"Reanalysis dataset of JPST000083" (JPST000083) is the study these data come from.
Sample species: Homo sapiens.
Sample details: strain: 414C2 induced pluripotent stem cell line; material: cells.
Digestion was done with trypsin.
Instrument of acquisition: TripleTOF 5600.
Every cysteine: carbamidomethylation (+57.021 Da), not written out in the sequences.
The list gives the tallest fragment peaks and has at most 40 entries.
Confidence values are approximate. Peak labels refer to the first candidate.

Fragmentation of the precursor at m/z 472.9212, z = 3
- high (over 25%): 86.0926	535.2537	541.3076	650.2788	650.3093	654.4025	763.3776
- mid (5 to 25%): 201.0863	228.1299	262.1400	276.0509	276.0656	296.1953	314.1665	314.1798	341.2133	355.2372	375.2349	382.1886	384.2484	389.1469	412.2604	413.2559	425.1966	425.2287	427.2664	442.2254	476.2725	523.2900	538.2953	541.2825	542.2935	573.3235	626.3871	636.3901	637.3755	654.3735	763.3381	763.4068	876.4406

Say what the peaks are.
262.14 y2+, 535.25 y4+, 650.28 y5+, 763.38 y6+, 382.19 y6++, 876.44 y7+, 228.13 b2+, 341.21 b3+, 412.26 b4+, 541.31 b5+, 654.37 b6+, 523.29 b5-H2O+, 626.39 a6+, 201.09 AE internal, 276.07 DC internal, 389.15 IDC internal, 442.23 QLAE internal

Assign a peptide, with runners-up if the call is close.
{"VQLAELIDCLDK": "99%"}

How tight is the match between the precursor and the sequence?
By calculation the m/z is 472.9183, which means an error of +6.2 ppm.

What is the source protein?
Nucleosome-remodeling factor subunit BPTF (BPTF, Q12830), residues 498 to 509.

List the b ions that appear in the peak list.
b2, b3, b4, b5 and b6.

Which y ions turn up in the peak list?
y2, y4, y5, y6 and y7.